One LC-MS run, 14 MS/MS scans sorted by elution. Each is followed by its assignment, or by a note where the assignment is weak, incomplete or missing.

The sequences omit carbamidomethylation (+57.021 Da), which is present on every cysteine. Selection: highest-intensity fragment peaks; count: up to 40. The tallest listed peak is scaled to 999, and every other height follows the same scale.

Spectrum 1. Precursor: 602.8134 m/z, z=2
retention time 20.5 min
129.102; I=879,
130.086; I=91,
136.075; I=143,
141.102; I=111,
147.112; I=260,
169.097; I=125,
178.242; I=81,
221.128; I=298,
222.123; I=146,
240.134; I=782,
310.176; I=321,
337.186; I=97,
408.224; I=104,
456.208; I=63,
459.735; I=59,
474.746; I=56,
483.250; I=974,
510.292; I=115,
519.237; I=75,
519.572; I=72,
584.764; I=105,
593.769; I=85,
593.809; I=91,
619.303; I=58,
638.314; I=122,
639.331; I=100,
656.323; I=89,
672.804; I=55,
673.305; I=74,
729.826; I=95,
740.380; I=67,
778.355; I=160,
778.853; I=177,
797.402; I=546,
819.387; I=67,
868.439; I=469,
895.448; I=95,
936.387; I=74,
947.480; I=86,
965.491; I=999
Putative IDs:
1. [-18.0106]-EKPAGTETVYK (prob. 0.75)
Fragment annotation:
147.112  y1
310.176  y2
510.292  y4
639.331  y5
740.380  y6
797.402  y7
868.439  y8
965.491  y9
483.250  y9²⁺
240.134  b2
337.186  b3
408.224  b4
895.448  b9
129.102  y1-H2O
130.086  y1-NH3
947.480  y9-H2O
222.123  b2-H2O
593.809  prec-H2O²⁺
141.102  PA-CO internal
169.097  PA internal
456.208  PAGTE internal
136.075  imm. Y

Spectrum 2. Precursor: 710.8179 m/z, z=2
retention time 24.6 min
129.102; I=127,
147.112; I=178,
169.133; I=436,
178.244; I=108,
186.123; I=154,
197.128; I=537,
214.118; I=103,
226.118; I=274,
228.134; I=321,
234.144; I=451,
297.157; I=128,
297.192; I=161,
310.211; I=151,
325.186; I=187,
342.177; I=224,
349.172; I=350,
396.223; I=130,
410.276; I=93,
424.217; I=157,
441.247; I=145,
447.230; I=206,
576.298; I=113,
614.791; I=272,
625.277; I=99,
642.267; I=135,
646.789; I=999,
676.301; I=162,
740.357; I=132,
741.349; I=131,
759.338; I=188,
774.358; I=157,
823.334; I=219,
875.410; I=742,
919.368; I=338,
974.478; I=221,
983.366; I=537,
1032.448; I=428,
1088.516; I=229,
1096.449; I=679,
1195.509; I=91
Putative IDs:
1. GAPVICM[+15.9949]NDSGGAR (prob. 0.99)
Fragment annotation:
447.230  y5
676.301  y7
823.334  y8
983.366  y9
1096.449  y10
1195.509  y11
646.789  y12²⁺
226.118  b3
325.186  b4
759.338  y8-CH4SO
919.368  y9-CH4SO
1032.448  y10-CH4SO
614.791  y12-CH4SO²⁺
297.192  a4
310.211  PVI internal

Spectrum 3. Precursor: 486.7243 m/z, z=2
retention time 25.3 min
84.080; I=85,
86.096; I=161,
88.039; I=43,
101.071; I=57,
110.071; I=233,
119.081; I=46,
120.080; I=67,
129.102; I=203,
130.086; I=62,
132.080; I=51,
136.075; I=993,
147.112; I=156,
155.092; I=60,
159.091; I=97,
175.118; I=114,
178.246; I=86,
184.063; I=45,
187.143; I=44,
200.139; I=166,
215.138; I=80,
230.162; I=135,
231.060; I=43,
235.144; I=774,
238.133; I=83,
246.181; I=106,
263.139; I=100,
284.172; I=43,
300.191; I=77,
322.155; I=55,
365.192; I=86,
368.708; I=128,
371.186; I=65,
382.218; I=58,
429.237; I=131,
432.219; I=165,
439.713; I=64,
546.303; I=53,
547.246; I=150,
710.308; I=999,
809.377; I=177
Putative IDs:
1. YVYDNE[+14.0157]R (prob. 0.85)
Fragment annotation:
175.118  y1
432.219  y3
547.246  y4
710.308  y5
809.377  y6
263.139  b2
235.144  a2
88.039  imm. D
136.075  imm. Y

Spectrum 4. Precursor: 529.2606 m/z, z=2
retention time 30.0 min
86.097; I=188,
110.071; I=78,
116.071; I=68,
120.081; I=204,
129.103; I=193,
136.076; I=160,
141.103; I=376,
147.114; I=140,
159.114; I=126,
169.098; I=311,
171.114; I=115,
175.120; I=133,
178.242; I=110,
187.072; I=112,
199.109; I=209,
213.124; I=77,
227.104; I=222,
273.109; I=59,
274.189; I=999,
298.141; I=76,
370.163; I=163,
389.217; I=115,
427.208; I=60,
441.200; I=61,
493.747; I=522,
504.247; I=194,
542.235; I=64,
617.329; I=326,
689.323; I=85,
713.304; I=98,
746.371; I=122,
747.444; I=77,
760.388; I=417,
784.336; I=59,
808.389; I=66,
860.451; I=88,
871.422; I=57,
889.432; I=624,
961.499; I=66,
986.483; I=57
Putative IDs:
1. APEE[+14.0157]LDDVR (prob. 0.85)
2. APE[+14.0157]ELDDVR (prob. 0.05)
These differ only in where the modification sits.
Fragment annotation (best match):
175.120  y1
274.189  y2
389.217  y3
504.247  y4
617.329  y5
760.388  y6
889.432  y7
986.483  y8
493.747  y8²⁺
169.098  b2
298.141  b3
441.200  b4
784.336  b7
871.422  y7-H2O
141.103  a2
199.109  PE-CO internal
227.104  PE internal
273.109  EE[+14.0157] internal
370.163  PEE[+14.0157] internal
713.304  PEE[+14.0157]LDD internal
86.097  imm. L/I

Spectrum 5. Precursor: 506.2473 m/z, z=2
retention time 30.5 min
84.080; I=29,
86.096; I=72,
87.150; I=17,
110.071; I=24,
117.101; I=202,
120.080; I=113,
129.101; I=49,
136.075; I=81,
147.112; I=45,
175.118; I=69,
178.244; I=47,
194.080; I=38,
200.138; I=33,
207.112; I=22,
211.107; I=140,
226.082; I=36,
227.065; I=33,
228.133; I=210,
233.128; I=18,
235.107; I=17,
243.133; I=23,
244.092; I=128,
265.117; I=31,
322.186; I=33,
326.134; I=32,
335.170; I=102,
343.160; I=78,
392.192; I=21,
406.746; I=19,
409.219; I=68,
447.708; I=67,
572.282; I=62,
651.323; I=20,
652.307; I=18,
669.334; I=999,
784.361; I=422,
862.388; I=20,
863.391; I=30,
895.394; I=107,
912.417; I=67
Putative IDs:
1. VQDPYSFR (prob. 0.99)
Fragment annotation:
175.118  y1
322.186  y2
409.219  y3
572.282  y4
669.334  y5
335.170  y5²⁺
784.361  y6
912.417  y7
228.133  b2
343.160  b3
392.192  y3-NH3
651.323  y5-H2O
652.307  y5-NH3
895.394  y7-NH3
447.708  y7-H2O²⁺
211.107  b2-NH3
326.134  b3-NH3
200.138  a2
207.112  SF-CO internal
235.107  SF internal
244.092  QD internal
120.080  imm. F
136.075  imm. Y

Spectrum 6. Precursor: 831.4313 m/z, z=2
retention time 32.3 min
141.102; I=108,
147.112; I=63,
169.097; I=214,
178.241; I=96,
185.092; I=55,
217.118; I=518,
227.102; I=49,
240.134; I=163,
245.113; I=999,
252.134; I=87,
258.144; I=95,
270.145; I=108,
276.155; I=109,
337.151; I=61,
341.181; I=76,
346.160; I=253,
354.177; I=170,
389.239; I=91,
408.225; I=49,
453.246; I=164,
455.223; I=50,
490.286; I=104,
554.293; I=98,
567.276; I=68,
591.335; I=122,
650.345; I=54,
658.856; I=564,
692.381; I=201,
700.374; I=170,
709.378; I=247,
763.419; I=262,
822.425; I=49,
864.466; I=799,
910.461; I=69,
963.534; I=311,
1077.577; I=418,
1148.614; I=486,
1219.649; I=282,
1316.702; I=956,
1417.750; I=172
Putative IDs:
1. TE[+14.0157]TPAANVTATTTIEK (prob. 0.90)
Fragment annotation:
147.112  y1
276.155  y2
389.239  y3
490.286  y4
591.335  y5
692.381  y6
763.419  y7
864.466  y8
963.534  y9
1077.577  y10
1148.614  y11
1219.649  y12
1316.702  y13
658.856  y13²⁺
1417.750  y14
709.378  y14²⁺
245.113  b2
346.160  b3
258.144  y2-H2O
650.345  y13-NH3²⁺
700.374  y14-H2O²⁺
227.102  b2-H2O
567.276  b6-H2O
217.118  a2
822.425  prec-H2O²⁺
141.102  PA-CO internal
169.097  PA internal
240.134  PAA internal
252.134  TPA-H2O internal
270.145  TPA internal
341.181  TPAA internal
354.177  PAAN internal
453.246  PAANV internal
554.293  PAANVT internal

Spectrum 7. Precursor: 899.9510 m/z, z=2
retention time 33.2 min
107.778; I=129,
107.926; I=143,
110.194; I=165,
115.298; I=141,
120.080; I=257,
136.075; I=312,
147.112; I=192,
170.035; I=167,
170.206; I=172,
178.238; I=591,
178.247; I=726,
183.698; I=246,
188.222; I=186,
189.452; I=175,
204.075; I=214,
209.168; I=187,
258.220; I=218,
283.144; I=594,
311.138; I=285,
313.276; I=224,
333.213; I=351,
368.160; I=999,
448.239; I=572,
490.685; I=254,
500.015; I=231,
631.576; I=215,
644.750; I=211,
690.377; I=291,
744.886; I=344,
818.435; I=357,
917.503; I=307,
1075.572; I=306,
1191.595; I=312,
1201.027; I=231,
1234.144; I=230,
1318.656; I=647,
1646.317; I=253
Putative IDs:
1. FYGLGADGTVGANKN[+0.9840]SVK (prob. 0.98)
Fragment annotation:
147.112  y1
333.213  y3
448.239  y4
690.377  y6
818.435  y8
917.503  y9
1075.572  y11
1318.656  y14
744.886  y16²⁺
311.138  b2
368.160  b3
283.144  a2
120.080  imm. F
136.075  imm. Y

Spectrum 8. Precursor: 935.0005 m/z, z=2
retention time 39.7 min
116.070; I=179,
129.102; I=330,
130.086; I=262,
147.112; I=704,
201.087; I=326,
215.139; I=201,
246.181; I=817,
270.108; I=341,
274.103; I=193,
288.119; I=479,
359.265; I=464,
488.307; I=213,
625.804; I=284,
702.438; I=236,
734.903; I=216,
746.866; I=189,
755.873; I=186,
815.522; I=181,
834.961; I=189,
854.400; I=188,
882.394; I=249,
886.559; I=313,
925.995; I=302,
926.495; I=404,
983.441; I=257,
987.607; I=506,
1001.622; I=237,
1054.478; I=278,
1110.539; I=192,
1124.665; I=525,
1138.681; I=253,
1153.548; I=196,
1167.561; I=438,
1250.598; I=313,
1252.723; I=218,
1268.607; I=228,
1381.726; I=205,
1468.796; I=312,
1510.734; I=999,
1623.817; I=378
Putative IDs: no confident match

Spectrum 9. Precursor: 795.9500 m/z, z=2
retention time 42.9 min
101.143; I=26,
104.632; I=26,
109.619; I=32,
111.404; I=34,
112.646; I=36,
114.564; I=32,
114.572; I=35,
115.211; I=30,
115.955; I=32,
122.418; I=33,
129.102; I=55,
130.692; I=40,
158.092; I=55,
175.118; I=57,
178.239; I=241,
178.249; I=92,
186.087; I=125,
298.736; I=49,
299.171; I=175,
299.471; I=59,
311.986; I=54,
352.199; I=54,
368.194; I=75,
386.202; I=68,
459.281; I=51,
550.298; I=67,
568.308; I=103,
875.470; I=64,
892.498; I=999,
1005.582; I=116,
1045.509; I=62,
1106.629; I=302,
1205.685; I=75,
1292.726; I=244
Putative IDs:
1. NALSVTIPLGE[+14.0157]GIHR (prob. 0.80)
Fragment annotation:
175.118  y1
892.498  y8
1005.582  y9
1106.629  y10
1292.726  y12
186.087  b2
299.171  b3
386.202  b4
875.470  y8-NH3
368.194  b4-H2O
568.308  b6-H2O
158.092  a2

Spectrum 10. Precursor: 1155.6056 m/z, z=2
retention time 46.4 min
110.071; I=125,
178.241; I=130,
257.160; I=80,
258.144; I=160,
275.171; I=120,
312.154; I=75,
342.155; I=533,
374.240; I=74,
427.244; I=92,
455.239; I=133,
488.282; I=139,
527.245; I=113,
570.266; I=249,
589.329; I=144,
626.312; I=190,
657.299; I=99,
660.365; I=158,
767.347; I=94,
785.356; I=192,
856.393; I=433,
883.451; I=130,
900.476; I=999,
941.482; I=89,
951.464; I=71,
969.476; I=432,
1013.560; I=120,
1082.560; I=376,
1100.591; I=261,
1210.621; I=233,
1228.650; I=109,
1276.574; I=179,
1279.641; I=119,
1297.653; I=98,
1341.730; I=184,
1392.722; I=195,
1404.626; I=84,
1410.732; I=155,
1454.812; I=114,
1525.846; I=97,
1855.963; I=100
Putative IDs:
1. FGHLDSQALLQSLPE[+14.0157]ATNVQK (prob. 0.90)
Fragment annotation:
275.171  y2
374.240  y3
488.282  y4
589.329  y5
660.365  y6
900.476  y8
1013.560  y9
1100.591  y10
1228.650  y11
1341.730  y12
1454.812  y13
1525.846  y14
1855.963  y17
342.155  b3
455.239  b4
570.266  b5
657.299  b6
785.356  b7
856.393  b8
969.476  b9
1082.560  b10
1210.621  b11
1297.653  b12
1410.732  b13
257.160  y2-H2O
258.144  y2-NH3
883.451  y8-NH3
767.347  b7-H2O
951.464  b9-H2O
1279.641  b12-H2O
1392.722  b13-H2O
427.244  a4
941.482  a9
312.154  PE[+14.0157]A internal
527.245  PE[+14.0157]ATN internal
626.312  PE[+14.0157]ATNV internal
110.071  imm. H

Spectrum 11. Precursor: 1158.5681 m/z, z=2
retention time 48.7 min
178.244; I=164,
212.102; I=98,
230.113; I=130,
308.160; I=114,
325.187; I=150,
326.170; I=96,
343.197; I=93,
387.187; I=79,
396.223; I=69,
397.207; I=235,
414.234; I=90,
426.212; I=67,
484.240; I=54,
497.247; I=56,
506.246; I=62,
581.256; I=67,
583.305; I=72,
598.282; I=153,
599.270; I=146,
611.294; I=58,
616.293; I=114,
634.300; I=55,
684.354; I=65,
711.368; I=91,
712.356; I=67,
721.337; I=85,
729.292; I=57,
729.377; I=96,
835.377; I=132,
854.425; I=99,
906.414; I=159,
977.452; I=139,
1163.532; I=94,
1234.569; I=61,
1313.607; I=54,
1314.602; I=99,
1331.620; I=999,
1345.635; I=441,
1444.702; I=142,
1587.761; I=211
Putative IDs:
1. QTLASDIE[+14.0157]IPAWAANSQSE[+14.0157]EK (prob. 0.45)
2. QTLASDIE[+14.0157]IPAWAANSQSEE[+14.0157]K (prob. 0.45)
These differ only in where the modification sits.
Fragment annotation (best match):
506.246  y4
634.300  y5
721.337  y6
835.377  y7
906.414  y8
977.452  y9
1163.532  y10
1234.569  y11
1331.620  y12
1444.702  y13
1587.761  y14
230.113  b2
343.197  b3
414.234  b4
616.293  b6
729.377  b7
1313.607  y12-H2O
1314.602  y12-NH3
212.102  b2-H2O
325.187  b3-H2O
326.170  b3-NH3
396.223  b4-H2O
397.207  b4-NH3
484.240  b5-NH3
598.282  b6-H2O
599.270  b6-NH3
711.368  b7-H2O
712.356  b7-NH3
854.425  b8-H2O
387.187  LASD internal
426.212  PAWA internal
497.247  PAWAA internal
611.294  PAWAAN internal

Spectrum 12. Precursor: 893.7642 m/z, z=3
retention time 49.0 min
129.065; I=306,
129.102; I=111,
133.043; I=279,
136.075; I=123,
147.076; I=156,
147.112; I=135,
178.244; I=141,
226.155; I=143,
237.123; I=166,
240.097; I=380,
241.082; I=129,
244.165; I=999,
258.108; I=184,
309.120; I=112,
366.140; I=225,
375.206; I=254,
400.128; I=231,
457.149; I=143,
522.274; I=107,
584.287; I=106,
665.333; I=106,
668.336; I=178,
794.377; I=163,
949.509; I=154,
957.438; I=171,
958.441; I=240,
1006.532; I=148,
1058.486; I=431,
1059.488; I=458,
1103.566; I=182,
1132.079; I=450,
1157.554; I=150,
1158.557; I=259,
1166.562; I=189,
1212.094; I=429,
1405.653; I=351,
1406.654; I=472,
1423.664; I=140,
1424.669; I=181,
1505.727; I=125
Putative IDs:
1. EQCGPALRPIEGDVVTYEE[+14.0157]FMPK (prob. 0.85)
Fragment annotation:
147.112  y1
244.165  y2
375.206  y3
522.274  y4
665.333  y5
794.377  y6
957.438  y7
1058.486  y8
1157.554  y9
258.108  b2
1423.664  b13
129.102  y1-H2O
226.155  y2-H2O
240.097  b2-H2O
241.082  b2-NH3
400.128  b3-H2O
457.149  b4-H2O
1405.653  b13-H2O
133.043  imm. C(cam)
136.075  imm. Y
1059.488  y8 13C
1406.654  b13-H2O 13C
1424.669  b13 13C

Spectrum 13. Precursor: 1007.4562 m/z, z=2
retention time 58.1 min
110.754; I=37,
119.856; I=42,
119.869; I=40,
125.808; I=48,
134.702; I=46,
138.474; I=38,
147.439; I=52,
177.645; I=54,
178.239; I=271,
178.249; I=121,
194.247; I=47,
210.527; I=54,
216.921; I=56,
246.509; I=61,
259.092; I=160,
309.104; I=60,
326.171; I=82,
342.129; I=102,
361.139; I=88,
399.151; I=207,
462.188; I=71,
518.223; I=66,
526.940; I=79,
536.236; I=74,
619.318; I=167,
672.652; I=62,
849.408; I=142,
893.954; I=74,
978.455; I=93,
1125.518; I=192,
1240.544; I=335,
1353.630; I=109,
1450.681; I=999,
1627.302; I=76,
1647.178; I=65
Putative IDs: not identified

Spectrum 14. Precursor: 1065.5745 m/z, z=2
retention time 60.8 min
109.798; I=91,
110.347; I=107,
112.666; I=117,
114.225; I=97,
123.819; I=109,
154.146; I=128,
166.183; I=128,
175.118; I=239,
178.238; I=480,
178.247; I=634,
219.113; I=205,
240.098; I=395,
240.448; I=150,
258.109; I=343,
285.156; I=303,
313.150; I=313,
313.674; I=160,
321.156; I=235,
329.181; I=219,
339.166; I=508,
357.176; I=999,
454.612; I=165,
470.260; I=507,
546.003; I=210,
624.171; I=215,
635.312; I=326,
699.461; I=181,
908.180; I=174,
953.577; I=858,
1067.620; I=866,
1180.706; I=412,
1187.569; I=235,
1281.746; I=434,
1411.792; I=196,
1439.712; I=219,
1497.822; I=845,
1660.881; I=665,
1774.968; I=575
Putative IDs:
1. [+42.0106]-NTVLYSETINPQIVEVLR (prob. 0.85)
Fragment annotation:
175.118  y1
953.577  y8
1067.620  y9
1180.706  y10
1281.746  y11
1497.822  y13
1660.881  y14
258.109  b2
357.176  b3
470.260  b4
240.098  b2-H2O
339.166  b3-H2O
329.181  a3

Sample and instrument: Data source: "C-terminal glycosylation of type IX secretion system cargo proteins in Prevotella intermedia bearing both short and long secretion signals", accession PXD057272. The material is from Prevotella intermedia ATCC 25611 = DSM 20706. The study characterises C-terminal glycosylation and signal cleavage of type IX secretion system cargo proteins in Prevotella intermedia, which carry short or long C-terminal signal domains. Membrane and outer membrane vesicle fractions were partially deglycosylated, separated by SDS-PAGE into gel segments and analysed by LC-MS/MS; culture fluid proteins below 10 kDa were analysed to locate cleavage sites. Experimental condition: strain: ATCC 25611; medium: brain-heart infusion and tryptic soy broth with hemin, vitamin K and cysteine; time: 24 h growth. The proteins underwent trypsin digestion. Recorded with HCD fragmentation (instrument: Orbitrap Fusion Lumos).